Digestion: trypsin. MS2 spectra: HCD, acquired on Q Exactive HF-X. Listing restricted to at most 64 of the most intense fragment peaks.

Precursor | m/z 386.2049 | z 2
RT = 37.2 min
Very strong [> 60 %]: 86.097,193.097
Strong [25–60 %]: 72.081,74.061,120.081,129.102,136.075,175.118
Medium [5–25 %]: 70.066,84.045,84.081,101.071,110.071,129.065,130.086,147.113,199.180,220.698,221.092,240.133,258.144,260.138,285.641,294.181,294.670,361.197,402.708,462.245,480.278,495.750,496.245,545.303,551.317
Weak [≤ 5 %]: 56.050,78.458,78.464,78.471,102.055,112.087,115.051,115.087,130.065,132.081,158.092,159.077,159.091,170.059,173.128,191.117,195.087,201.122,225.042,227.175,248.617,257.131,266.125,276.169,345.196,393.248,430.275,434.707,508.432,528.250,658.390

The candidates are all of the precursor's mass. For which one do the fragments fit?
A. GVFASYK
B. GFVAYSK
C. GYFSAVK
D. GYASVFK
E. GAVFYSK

D, which is GYASVFK. Compare the matched b and y ions: 1 for A, 1 for B, 3 for C, 6 for D and 2 for E.

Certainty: almost certain
Assignments:
147.113: y1 +K
294.181: y2 +F
393.248: y3 +V
480.278: y4 +S
551.317: y5 +A
221.092: b2 +GY
129.102: y1-H2O
130.086: y1-NH3
276.169: y2-H2O
193.097: a2
240.133: internal ASV-H2O
258.144: internal ASV
72.081: immonium V
84.081: immonium K-NH3
120.081: immonium F
136.075: immonium Y